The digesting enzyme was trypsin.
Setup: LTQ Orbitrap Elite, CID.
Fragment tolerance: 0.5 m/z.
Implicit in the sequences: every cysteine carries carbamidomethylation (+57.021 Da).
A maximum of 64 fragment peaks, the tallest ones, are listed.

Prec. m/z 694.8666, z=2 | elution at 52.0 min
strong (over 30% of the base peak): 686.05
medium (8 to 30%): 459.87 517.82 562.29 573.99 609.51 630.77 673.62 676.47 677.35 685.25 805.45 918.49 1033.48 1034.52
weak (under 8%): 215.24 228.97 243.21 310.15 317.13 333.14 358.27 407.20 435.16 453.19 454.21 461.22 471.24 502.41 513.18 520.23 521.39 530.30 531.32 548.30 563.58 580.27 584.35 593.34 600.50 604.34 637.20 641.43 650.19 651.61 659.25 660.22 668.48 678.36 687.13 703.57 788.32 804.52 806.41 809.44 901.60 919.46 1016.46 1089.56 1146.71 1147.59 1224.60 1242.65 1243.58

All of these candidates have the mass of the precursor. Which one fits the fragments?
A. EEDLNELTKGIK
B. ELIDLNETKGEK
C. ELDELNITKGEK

It is B, ELIDLNETKGEK.

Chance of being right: 99%
What each peak is: 686.05 (precursor-H2O²⁺); 1033.48 (y9); 805.45 (y7); 573.99 (y10²⁺); 918.49 (y8); 459.87 (y8²⁺); 1034.52 (y9 13C); 630.77 (y11²⁺); 562.29 (y5); 806.41 (y7 13C); 453.19 (b4-H2O); 919.46 (y8 13C); 1146.71 (y10); 333.14 (y3); 471.24 (b4); 215.24 (a2); 1224.60 (b11-H2O); 243.21 (b2); 1147.59 (y10 13C); 1016.46 (y9-NH3); 461.22 (y4); 584.35 (b5); 788.32 (y7-NH3); 809.44 (b7-H2O)